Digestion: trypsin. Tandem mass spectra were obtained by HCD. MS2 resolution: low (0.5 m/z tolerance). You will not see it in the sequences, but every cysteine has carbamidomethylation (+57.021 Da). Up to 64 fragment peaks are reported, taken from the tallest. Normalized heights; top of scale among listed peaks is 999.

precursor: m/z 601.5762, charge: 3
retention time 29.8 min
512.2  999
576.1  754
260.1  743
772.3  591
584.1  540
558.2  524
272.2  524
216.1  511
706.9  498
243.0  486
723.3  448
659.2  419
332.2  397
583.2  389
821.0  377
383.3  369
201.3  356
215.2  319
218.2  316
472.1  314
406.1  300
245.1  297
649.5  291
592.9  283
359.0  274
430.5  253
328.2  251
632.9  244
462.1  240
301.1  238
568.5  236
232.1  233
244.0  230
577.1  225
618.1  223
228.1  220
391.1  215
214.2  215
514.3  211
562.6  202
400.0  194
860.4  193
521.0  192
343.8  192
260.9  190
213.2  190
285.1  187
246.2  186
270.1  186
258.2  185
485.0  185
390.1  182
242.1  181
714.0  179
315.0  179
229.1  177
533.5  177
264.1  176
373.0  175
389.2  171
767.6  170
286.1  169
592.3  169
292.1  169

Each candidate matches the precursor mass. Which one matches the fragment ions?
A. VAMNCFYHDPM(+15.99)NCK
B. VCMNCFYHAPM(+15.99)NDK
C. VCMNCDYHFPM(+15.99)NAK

C, sequence VCMNCDYHFPM(+15.99)NAK.

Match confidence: secure, 99%
Labelled peaks: 512.2 (y(8) 2+), 576.1 (y(5)), 260.1 (b(2)), 772.3 (y(12) 2+), 558.2 (y(5)-H2O), 706.9 (y(11) 2+), 723.3 (y(6)), 332.2 (y(3)), 218.2 (y(2)), 472.1 (b(7) 2+), 232.1 (a(2)), 577.1 (y(5) 13C), 391.1 (b(3)), 860.4 (y(7)), 242.1 (b(2)-H2O)